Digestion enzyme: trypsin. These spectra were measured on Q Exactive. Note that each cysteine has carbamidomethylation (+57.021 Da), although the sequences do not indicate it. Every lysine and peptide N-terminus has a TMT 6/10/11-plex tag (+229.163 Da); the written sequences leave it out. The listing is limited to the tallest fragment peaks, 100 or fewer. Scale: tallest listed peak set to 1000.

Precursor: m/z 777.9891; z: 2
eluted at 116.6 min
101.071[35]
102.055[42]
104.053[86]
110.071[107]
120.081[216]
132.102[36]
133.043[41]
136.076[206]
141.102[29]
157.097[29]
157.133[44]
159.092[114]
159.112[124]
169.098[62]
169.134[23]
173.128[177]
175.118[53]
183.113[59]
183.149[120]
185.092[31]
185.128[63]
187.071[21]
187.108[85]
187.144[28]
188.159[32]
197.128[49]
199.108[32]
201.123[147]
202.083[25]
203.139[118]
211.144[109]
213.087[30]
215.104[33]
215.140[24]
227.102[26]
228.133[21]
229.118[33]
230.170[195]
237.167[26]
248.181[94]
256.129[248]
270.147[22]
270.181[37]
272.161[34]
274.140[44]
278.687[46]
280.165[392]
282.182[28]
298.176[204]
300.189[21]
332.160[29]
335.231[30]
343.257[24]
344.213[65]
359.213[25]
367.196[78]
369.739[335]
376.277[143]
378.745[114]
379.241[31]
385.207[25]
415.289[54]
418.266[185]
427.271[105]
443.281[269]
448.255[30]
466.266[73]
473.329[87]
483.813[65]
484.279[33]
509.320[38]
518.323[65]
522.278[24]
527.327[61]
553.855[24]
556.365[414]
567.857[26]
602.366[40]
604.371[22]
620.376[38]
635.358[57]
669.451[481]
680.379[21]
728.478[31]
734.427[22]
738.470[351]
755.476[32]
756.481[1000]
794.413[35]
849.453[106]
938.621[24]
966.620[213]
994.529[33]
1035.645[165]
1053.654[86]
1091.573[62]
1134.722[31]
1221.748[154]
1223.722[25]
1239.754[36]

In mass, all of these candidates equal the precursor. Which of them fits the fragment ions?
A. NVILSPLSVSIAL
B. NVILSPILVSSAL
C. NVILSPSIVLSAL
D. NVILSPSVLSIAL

The answer is NVILSPLSVSIAL, option A.

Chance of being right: 0.99
What each peak is:
132.102	y1
203.139	y2
344.213	b1
443.281	b2
556.365	b3
669.451	b4
756.481	b5
966.620	b7
1053.654	b8
1239.754	b10
185.128	y2-H2O
738.470	b5-H2O
1035.645	b8-H2O
1221.748	b10-H2O
415.289	a2
938.621	a7
256.129	internal SVS-H2O
272.161	internal SIA
274.140	internal SVS
280.165	internal LSP-H2O
298.176	internal LSP
385.207	internal SPLS
484.279	internal PLSVS
230.170	tag ion